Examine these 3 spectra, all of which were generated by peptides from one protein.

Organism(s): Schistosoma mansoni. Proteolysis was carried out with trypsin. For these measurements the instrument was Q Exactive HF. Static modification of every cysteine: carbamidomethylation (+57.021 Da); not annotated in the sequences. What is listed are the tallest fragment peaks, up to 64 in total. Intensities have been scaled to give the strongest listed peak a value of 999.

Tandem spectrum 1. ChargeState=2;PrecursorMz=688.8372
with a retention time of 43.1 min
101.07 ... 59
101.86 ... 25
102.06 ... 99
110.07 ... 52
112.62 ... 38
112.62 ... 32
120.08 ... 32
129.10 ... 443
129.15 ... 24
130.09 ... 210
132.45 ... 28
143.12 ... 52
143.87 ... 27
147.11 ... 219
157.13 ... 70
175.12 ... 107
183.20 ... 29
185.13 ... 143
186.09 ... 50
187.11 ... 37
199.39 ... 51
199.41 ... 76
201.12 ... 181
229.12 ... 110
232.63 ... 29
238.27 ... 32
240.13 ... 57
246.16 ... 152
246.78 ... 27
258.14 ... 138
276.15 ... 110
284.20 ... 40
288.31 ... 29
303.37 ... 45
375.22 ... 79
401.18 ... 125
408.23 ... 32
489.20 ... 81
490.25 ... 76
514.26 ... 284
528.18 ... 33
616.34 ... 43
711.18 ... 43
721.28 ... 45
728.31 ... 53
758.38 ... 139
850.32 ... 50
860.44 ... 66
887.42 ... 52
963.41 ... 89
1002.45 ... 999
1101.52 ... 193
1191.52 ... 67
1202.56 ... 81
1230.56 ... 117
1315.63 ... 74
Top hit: RDEIPFEDVEK
ID confidence: 99%
Matched peaks:
y(1)	147.11
y(2)	276.15
y(3)	375.22
y(4)	490.25
b(3)	401.18
b(4)	514.26
b(6)	758.38
b(7)	887.42
b(8)	1002.45
b(9)	1101.52
b(10)	1230.56
y(1)-H2O	129.10
y(1)-NH3	130.09
y(2)-H2O	258.14
y(10)-H2O	1202.56
internal VE-CO	201.12
internal VE	229.12
internal PFED	489.20
imm E	102.06
imm F	120.08

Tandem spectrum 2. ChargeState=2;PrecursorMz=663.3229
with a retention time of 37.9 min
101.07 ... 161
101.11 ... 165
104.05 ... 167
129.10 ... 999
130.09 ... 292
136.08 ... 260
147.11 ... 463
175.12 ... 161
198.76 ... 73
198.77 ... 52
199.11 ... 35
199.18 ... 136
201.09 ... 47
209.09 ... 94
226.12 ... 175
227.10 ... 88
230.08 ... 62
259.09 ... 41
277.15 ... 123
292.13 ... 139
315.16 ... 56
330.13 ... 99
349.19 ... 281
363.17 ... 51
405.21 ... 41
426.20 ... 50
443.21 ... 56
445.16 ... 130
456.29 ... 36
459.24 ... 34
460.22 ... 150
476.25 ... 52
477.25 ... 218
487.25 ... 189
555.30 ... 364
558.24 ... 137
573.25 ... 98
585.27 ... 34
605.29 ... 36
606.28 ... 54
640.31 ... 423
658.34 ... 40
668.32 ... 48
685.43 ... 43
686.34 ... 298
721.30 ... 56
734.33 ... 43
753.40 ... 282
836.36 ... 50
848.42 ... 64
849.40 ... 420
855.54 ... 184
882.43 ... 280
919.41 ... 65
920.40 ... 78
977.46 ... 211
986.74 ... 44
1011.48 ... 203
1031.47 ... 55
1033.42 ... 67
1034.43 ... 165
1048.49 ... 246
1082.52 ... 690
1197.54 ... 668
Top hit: KDAEELYQAMK
ID confidence: 99%
Matched peaks:
y(1)	147.11
y(3)	349.19
y(4)	477.25
y(5)	640.31
y(6)	753.40
y(7)	882.43
y(8)	1011.48
y(9)	1082.52
y(10)	1197.54
b(3)	315.16
b(5)	573.25
b(6)	686.34
b(7)	849.40
b(8)	977.46
b(9)	1048.49
y(1)-H2O	129.10
y(1)-NH3	130.09
y(4)-H2O	459.24
y(4)-NH3	460.22
b(2)-H2O	226.12
b(2)-NH3	227.10
b(4)-H2O	426.20
b(6)-H2O	668.32
b(9)-NH3	1031.47
a(1)	101.11
a(6)	658.34
internal AE	201.09
internal EE	259.09
internal LY	277.15
internal YQ	292.13
internal AEE	330.13
internal YQA	363.17
internal LYQ	405.21
internal AEEL	443.21
internal DAEE	445.16
internal LYQA	476.25
imm Q	101.07
imm M	104.05
imm Y	136.08

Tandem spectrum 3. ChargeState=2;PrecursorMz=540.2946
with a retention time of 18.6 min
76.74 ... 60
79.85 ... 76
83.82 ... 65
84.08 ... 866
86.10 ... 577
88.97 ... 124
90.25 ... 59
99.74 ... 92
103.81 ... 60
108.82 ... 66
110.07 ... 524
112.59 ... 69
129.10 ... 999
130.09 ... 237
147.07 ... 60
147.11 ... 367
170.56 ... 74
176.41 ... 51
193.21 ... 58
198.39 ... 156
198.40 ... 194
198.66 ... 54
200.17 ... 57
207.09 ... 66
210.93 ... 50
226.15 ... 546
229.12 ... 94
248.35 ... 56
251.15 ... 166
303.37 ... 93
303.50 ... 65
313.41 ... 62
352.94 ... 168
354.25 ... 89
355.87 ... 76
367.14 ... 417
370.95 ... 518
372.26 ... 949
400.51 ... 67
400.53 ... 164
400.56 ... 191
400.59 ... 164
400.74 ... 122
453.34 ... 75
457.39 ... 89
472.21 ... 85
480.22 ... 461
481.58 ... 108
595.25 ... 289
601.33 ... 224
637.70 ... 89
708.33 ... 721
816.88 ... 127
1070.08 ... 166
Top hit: IDLHNDPKK
ID confidence: 90%
Matched peaks:
y(1)	147.11
y(3)	372.26
y(5)	601.33
b(2)	229.12
b(6)	708.33
y(1)-H2O	129.10
y(1)-NH3	130.09
y(3)-H2O	354.25
internal HND	367.14
internal DLHN	480.22
imm K-NH3	84.08
imm L/I	86.10
imm H	110.07

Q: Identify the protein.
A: Annexin (A0A3Q0KHN3).

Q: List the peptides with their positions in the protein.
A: IDLHNDPKK (22-30), KDAEELYQAMK (30-40), RDEIPFEDVEK (180-190).

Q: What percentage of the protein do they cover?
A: 30 of 354 residues covered (8%).